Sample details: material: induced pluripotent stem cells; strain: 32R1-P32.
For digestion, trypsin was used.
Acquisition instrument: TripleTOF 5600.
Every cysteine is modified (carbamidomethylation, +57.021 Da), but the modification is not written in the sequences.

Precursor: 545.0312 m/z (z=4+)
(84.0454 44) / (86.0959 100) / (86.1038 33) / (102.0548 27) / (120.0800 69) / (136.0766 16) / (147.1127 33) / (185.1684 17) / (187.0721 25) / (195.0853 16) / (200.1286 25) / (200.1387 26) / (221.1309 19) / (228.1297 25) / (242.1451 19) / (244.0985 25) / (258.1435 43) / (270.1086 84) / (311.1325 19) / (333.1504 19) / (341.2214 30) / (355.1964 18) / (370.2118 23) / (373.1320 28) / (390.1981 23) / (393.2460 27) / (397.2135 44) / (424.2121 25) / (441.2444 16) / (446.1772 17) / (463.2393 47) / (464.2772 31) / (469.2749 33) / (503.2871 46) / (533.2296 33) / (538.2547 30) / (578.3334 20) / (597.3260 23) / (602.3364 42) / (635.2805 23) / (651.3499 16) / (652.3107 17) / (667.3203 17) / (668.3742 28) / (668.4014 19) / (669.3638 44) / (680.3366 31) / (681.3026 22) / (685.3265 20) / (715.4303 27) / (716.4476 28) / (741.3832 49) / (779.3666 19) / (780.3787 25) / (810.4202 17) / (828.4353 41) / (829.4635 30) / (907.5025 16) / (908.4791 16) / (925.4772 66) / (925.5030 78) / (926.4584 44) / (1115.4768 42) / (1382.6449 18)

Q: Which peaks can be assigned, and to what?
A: 84.05 -> imm. E-H2O | 86.10 -> imm. L/I | 102.05 -> imm. E | 120.08 -> imm. F | 136.08 -> imm. Y | 147.11 -> y1 | 200.14 -> a2 | 341.22 -> b3 | 373.13 -> int(DAGE) | 393.25 -> y3 | 441.24 -> int(IQQA) | 463.24 -> y8++ | 469.27 -> b4 | 578.33 -> y5 | 597.33 -> b5 | 651.35 -> b6-NH3 | 668.37 -> b6 | 741.38 -> y6 | 810.42 -> y7-H2O | 828.44 -> y7 | 925.48 -> y8

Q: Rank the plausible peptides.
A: NIIQQAIDAGEVPSYNAFVK
Confidence: 0.99

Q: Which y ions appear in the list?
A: y1, y3, y5, y6, y7 and y8.

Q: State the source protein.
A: DnaJ homolog subfamily C member 9 (DNAJC9, Q8WXX5), residues 161 to 180.

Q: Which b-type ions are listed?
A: b3, b4, b5 and b6.